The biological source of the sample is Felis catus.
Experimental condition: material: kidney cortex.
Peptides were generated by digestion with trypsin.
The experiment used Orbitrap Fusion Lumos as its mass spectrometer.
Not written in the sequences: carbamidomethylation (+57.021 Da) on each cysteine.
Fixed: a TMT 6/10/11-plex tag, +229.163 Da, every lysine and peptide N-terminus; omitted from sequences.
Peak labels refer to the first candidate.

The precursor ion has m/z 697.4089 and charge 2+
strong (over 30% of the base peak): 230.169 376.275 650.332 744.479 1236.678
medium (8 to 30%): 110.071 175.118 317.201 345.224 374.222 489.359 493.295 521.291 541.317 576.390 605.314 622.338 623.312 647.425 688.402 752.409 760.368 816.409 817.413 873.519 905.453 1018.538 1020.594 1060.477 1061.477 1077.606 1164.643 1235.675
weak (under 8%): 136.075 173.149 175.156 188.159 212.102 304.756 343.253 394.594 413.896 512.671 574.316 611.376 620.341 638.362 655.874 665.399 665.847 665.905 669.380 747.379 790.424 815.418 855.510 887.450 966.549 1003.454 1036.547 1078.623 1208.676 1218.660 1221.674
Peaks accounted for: {"744.479": "y5", "230.169": "intact tag", "650.332": "b4", "376.275": "y1", "688.402": "prec-H2O 2+", "521.291": "b3", "622.338": "a4", "905.453": "b7", "576.390": "y3", "493.295": "a3", "317.201": "b1", "1077.606": "y8", "374.222": "b2", "873.519": "y6", "489.359": "y2", "1018.538": "b8", "1020.594": "y7", "647.425": "y4", "855.510": "y6-H2O", "887.450": "b7-H2O", "747.379": "b5"}
Matches: {"SGFEPASLK": "confident, 99%"}
Formula: C58[13C]8H106N12[15N]2O18 | Mass error: +1.0 ppm | Bonds covered: 8 of 8 | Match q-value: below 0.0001 | Protein's organism: Felis catus | Stretches of unproven order: none
Likely interfering peptide: IM(ox)DPNIVGNEHYDVAR (3+, m/z 696.69): y1 175.118, y3 345.224, b3 605.314, y5 623.312, y6 760.368, b5 816.409, y8 1003.454, y9 1060.477